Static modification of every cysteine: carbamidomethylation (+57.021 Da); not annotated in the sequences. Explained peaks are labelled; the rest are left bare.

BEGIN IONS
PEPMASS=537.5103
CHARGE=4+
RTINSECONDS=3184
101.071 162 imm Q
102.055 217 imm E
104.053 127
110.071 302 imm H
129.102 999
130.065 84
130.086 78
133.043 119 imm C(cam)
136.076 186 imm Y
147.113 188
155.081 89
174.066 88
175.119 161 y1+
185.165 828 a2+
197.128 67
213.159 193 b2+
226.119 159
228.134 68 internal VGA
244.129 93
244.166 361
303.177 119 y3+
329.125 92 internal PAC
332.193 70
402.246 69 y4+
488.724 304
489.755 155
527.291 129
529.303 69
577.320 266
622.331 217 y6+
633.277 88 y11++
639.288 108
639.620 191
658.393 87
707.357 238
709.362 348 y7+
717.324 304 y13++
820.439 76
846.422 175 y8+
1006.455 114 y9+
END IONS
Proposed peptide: LVQEDKPACVCHSGYVGAR with an M+1 precursor, probability 0.90
Calculated mass: 2145.0095 Da; Matched intensity: 48%; Measured neutral mass: 2146.012 Da (M+1 peak)

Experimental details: Sample origin: Homo sapiens. Fragmentation type: HCD.